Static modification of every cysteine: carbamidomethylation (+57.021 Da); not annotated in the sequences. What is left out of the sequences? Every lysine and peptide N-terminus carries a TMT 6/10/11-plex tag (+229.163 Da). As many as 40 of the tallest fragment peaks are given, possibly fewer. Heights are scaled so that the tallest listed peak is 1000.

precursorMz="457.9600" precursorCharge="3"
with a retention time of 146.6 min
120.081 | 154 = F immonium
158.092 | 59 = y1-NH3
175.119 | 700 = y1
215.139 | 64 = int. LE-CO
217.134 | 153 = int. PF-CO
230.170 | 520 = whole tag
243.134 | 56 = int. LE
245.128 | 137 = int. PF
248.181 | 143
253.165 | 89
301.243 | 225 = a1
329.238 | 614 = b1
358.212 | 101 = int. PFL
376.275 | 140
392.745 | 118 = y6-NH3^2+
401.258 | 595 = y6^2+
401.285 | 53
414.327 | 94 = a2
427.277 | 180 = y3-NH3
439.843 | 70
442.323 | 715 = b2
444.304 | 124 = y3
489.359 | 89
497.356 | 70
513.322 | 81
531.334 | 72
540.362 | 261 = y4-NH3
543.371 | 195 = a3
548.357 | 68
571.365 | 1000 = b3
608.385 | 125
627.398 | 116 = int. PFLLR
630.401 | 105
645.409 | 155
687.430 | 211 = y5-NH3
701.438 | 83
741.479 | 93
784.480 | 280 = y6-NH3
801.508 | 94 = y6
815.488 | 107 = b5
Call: VLEPFLLRR - high
Modifications: only the fixed ones
Theoretical neutral mass: 1370.8601 Da
Error: -1.4 ppm
Share of listed intensity explained: 83%
Source protein: Chromodomain-helicase-DNA-binding protein 2 (CHD2, O14647)
Location: 692-700
Stretches of unproven order: P4-F5, L7-R8

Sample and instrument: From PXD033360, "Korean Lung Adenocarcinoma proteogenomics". Material from Homo sapiens was analysed. For digestion, trypsin was used. The instrument was Q Exactive, and the fragmentation method was HCD.